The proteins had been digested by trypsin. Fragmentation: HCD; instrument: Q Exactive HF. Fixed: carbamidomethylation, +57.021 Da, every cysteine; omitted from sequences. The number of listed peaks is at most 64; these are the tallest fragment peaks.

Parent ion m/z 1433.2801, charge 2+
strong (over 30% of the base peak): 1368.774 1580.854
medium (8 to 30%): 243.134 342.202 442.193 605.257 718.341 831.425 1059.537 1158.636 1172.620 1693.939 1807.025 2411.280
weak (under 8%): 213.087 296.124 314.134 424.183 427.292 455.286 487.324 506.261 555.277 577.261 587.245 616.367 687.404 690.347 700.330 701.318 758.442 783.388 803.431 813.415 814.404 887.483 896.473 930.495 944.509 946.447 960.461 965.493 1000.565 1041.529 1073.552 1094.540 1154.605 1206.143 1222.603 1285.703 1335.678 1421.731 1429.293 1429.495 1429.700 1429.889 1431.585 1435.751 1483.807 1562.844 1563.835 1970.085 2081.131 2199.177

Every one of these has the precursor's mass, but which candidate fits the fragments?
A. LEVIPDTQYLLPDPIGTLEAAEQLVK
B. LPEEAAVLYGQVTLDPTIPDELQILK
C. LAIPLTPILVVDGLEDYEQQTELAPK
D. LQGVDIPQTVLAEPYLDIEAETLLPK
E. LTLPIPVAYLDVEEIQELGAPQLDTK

A, i.e. LEVIPDTQYLLPDPIGTLEAAEQLVK. Compare the matched b and y ions: 23 for A, 0 for B, 0 for C, 0 for D and 0 for E.

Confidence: near certain
Identified fragments: y15 at 1580.854; y13 at 1368.774; b3 at 342.202; y16 at 1693.939; internal PDTQYL at 718.341; b2 at 243.134; b10 at 1172.620; y22 at 2411.280; b9 at 1059.537; y11 at 1158.636; internal PDTQY at 605.257; y17 at 1807.025; internal PDTQ at 442.193; y18 at 1970.085; b11 at 1285.703; y7 at 758.442; internal PDT at 314.134; b4 at 455.286; y22^2 at 1206.143; y14 at 1483.807; y6 at 687.404; a4 at 427.292; y8 at 887.483; b8 at 896.473; y5 at 616.367; y15-NH3 at 1563.835; y15-H2O at 1562.844; y9 at 1000.565; y19-NH3 at 2081.131; internal PD at 213.087; y4 at 487.324; b10-H2O at 1154.605; internal PDT-H2O at 296.124; b9-H2O at 1041.529; internal TQYL at 506.261; y20 at 2199.177